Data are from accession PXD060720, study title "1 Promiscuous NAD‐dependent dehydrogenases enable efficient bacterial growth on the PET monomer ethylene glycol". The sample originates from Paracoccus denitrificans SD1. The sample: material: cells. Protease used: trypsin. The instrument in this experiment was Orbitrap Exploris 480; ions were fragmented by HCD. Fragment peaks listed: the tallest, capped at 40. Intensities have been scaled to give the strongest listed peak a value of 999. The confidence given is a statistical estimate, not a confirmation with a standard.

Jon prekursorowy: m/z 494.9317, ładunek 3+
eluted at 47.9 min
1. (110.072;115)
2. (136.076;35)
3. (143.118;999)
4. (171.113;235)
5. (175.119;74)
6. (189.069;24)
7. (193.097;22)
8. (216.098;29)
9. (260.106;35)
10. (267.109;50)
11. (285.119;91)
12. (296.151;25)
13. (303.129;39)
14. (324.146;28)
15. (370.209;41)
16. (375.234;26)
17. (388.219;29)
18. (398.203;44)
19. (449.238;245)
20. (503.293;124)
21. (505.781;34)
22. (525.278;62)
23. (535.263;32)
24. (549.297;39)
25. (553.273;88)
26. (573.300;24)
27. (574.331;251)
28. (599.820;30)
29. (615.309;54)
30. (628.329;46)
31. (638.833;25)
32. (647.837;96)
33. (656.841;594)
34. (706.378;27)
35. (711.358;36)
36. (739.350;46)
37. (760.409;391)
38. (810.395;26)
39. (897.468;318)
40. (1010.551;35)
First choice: AVGGTSIHWAGASLR
Probability: 99%
Theoretical neutral mass: 1481.7739 Da; Error: -0.4 ppm; Intensity explained: 83%; Protein's organism: Paracoccus denitrificans; Order not fixed by the main ion series: G11-A12, S13-L14
Fragment assignments:
143.118: a2
656.841: y13²⁺
760.409: y7
897.468: y8
574.331: y6
449.238: y8²⁺
171.113: b2
503.293: y5
110.072: immonium H
647.837: y13-H2O²⁺
175.119: y1
628.329: y12²⁺
549.297: y10²⁺
303.129: GGTS internal
1010.551: y9
505.781: y9²⁺
599.820: y11²⁺
216.098: GGT internal
324.146: HW internal
706.378: y14²⁺
375.234: y3
296.151: HW-CO internal